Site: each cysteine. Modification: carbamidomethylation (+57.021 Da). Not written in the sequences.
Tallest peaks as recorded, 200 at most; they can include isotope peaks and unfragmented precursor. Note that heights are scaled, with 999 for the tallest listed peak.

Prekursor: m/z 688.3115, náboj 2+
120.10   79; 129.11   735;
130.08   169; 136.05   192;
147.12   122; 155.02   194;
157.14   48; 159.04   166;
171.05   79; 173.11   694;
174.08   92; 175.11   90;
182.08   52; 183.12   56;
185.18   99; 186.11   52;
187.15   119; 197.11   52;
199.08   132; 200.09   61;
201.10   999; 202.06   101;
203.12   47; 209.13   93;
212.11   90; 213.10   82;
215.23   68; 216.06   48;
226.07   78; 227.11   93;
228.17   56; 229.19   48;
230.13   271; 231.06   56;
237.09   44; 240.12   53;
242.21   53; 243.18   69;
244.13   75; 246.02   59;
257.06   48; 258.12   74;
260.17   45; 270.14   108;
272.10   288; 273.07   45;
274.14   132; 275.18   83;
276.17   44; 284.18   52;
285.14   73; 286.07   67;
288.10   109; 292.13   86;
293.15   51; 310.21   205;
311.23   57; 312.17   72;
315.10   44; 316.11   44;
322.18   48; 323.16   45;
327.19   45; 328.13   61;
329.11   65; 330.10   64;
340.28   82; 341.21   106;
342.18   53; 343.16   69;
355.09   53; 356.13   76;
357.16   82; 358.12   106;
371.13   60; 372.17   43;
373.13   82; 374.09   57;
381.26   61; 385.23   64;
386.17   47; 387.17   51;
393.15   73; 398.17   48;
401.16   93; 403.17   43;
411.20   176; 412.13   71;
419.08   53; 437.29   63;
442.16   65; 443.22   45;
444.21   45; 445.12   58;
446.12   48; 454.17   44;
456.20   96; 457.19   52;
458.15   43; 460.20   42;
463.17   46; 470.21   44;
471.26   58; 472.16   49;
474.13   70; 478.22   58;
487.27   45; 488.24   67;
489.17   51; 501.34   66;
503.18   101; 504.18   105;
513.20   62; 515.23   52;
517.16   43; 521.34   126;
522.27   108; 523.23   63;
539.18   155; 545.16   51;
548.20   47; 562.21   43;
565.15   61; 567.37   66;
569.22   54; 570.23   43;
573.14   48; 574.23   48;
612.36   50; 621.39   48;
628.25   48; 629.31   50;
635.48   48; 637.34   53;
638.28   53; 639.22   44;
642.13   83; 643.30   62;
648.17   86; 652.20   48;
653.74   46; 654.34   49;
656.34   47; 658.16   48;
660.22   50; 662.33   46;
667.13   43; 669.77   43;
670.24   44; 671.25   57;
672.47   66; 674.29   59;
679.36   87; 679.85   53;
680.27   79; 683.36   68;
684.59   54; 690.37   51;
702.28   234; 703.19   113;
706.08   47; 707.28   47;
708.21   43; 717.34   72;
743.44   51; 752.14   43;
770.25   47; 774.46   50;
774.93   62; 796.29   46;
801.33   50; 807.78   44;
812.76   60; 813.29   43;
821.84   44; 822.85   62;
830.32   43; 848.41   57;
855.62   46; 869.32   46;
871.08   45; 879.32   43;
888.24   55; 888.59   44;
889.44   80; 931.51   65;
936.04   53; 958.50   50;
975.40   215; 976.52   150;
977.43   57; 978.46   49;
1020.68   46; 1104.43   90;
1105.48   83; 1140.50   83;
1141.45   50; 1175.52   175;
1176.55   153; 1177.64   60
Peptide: AEAESWYQTKY
Assignment confidence: very strong
Formula: C63H86N14O21
Calculated monoisotopic mass: 1374.6092 Da
Mass error: -0.5 ppm
Intensity explained: 27%
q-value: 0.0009
Observed mass: 1374.608 Da
Termini: one end was not made by the enzyme
Marked peaks: imm. Y (136.05) | imm. W (159.04) | a2+ (173.11) | y1+ (182.08) | b2+ (201.10) | a3+ (244.13) | b3+ (272.10) | y2-H2O+ (292.13) | y2+ (310.21) | a4+ (373.13) | b4+ (401.16) | y3+ (411.20) | b5-H2O+ (470.21) | y4+ (539.18) | b6+ (674.29) | precursor-H2O++ (679.36) | y5+ (702.28) | y5+ 13C (703.19) | y7+ (975.40) | y7+ 13C (976.52) | y8+ (1104.43) | y9+ (1175.52)

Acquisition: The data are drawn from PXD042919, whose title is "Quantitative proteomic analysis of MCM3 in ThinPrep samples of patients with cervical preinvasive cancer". The material is from Homo sapiens. The sample was digested using trypsin. Low-resolution MS/MS; allow 0.5 m/z on fragment masses.